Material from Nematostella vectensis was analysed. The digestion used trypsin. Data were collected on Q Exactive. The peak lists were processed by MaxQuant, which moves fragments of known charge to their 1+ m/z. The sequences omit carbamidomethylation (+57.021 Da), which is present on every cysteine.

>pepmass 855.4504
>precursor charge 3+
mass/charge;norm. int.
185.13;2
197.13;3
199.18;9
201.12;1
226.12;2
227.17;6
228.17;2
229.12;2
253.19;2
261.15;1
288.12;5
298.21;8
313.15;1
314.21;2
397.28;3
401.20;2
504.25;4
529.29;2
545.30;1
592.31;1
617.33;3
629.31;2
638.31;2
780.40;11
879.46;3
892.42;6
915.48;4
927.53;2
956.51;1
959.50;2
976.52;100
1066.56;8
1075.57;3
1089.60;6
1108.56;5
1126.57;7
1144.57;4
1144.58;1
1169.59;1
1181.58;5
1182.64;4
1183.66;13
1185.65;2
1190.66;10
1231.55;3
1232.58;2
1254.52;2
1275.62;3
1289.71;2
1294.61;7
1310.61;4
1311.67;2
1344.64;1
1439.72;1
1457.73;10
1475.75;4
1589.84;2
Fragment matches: 504.25 y4, 617.33 y5 +L, 780.40 y6 +Y, 879.46 y7 +V, 976.52 y8 +P, 1089.60 y9 +L, 545.30 y9^2, 1190.66 y10 +T, 1289.71 y11 +V, 1169.59 y21^2, 227.17 b2 +LL, 314.21 b3 +S, 1144.58 b11, 1275.62 b12 +M, 638.31 b12^2, 1475.75 b14 +VT, 959.50 y8-17, 1126.57 b11-18, 629.31 b12-18^2, 1457.73 b14-18, 199.18 a2, 197.13 int PV, 201.12 int LS, 226.12 int PQ, 313.15 int PQS
Possible identities:
- LLSSSDKPQSTMVTLPVYLNQSR	99%
Formula: C111H186N30O37S
Bonds covered: 11 of 22